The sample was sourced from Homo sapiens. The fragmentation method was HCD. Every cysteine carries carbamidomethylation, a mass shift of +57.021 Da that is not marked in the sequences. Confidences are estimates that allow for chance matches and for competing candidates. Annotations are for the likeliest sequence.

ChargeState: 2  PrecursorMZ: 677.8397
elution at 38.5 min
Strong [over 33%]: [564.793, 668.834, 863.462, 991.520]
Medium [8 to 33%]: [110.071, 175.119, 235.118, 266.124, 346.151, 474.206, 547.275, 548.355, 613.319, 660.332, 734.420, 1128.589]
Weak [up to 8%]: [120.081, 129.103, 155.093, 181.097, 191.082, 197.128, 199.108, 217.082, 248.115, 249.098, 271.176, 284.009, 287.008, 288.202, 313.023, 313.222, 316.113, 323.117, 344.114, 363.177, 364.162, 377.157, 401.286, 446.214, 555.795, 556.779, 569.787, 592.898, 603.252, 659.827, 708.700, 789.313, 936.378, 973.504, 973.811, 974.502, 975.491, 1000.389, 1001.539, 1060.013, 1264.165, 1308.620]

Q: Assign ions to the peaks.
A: 175.119 (y1+ +R), 288.202 (y2+ +L), 401.286 (y3+ +I), 548.355 (y4+ +F), 734.420 (y6+ +GE), 863.462 (y7+ +E), 991.520 (y8+ +Q), 1128.589 (y9+ +H), 564.793 (y9++), 613.319 (y10++ +P), 364.162 (b3+ +EPH), 271.176 (y2-NH3+), 973.504 (y8-H2O+), 974.502 (y8-NH3+), 346.151 (b3-H2O+), 474.206 (b4-H2O+), 603.252 (b5-H2O+), 789.313 (b7-H2O+), 936.378 (b8-H2O+), 199.108 (a2+), 668.834 (prec-H2O++), 235.118 (int(PH)), 266.124 (int(HQ)), 316.113 (int(EGE)), 363.177 (int(PHQ)), 110.071 (H immonium), 120.081 (F immonium)

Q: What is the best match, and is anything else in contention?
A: EPHQEGEFILR
Conf.: 0.99

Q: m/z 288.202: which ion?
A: The identity of the m/z 288.202 peak is y2+: the last 2 residues (LR), charge 1+.

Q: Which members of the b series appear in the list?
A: b3.

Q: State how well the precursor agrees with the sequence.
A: The computed m/z is 677.8411; the error is therefore -2.1 ppm.

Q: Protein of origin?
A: Calpain-3 (CAPN3, P20807), residues 562 to 572.